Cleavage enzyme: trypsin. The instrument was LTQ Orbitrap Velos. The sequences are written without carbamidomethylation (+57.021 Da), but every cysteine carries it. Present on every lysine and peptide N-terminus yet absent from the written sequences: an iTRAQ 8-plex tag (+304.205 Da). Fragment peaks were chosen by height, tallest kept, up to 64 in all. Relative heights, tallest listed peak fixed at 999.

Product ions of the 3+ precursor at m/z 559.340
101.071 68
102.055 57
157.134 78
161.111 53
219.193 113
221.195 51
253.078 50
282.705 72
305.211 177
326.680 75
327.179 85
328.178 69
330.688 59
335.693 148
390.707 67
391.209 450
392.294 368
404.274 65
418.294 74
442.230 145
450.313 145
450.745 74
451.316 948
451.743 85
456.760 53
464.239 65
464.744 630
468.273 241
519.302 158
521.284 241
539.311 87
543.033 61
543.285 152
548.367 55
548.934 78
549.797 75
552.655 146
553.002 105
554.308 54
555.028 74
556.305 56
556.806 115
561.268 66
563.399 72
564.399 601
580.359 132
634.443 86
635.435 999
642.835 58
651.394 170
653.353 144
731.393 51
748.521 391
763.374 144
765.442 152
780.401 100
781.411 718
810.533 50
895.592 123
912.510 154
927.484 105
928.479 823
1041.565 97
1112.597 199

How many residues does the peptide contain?
Its length is 9 residues.

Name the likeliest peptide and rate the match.
YANQFIALK
Confidence: 0.99
Not ruled out: none

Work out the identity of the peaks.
[(451.32, "y1"), (564.40, "y2"), (282.71, "y2++"), (635.44, "y3"), (748.52, "y4"), (895.59, "y5"), (468.27, "b1"), (539.31, "b2"), (653.35, "b3"), (781.41, "b4"), (928.48, "b5"), (1041.57, "b6"), (1112.60, "b7"), (101.07, "Imm-Q"), (305.21, "tag ion")]

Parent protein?
Membrane insertase YidC/Oxa/ALB C-terminal domain-containing protein (PHATRDRAFT_42866, B7FPU4), residues 487 to 495.

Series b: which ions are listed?
b1, b2, b3, b4, b5, b6 and b7.

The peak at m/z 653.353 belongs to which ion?
Identity of m/z 653.353: b3 - the first 3 residues (YAN), charge 1+.

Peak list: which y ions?
y1, y2, y3, y4 and y5.